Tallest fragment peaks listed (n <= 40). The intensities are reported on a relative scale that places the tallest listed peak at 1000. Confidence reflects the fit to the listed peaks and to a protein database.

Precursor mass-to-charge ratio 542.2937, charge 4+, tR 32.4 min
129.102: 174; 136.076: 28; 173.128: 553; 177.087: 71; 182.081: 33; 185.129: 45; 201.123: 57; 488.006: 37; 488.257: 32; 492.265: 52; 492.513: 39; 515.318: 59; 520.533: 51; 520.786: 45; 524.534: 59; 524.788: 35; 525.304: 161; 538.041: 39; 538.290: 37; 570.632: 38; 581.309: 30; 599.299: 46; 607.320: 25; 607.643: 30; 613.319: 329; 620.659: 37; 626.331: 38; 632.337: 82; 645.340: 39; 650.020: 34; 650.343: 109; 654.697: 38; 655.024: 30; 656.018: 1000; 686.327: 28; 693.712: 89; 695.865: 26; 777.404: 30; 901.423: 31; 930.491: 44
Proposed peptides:
- SLKQRYTQSNGRRPFGISA - very strong
Theoretical neutral mass: 2165.1454 Da | Mass error: +0.1 ppm | Intensity explained: 71% | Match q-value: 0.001 | Organism: Homo sapiens | Measured neutral mass: 2165.146 Da
Matched peaks: {"imm. Y": 136.076, "a2+": 173.128, "y2+": 177.087, "b2+": 201.123, "y17++++": 492.265, "y17++++ isotope": 492.513, "y18++++": 520.533, "y18++++ isotope": 520.786, "p-NH3++++": 538.041, "p-NH3++++ isotope": 538.290, "y15+++": 570.632, "y11++": 581.309, "b15+++": 607.320, "y16+++": 613.319, "b16+++": 626.331, "y12++": 645.340, "y17+++": 656.018, "y18+++": 693.712, "y13++": 695.865, "y14++": 777.404, "b16-NH3++": 930.491}

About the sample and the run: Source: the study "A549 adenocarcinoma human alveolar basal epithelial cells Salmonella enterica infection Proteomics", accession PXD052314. The study covers Escherichia coli and Homo sapiens. Conditions of this sample: strain: A549; material: cells. These are peptides measured without any protease digest. Instrument and fragmentation method: Orbitrap Exploris 480, HCD.